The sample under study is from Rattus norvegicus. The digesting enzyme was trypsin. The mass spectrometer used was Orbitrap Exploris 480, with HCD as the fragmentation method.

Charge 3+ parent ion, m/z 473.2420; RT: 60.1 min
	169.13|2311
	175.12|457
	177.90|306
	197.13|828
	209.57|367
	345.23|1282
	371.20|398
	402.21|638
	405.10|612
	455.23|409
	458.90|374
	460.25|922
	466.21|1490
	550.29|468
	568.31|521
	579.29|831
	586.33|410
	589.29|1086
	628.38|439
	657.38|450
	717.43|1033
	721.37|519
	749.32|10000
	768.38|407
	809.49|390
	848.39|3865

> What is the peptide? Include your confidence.
TPAGQLEAALGM[Oxidation]SR [confident]

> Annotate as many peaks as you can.
- y1, 175.12
- y4-CH4SO, 402.21
- b5, 455.23
- y4, 466.21
- b6-H2O, 550.29
- b6, 568.31
- y5, 579.29
- y6-CH4SO, 586.33
- y7, 721.37
- b8, 768.38

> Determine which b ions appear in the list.
b5, b6 and b8.

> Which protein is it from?
Exopolyphosphatase PRUNE1 (Prune1, Q6AYG3), residues 368 to 381.

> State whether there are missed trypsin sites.
None were missed.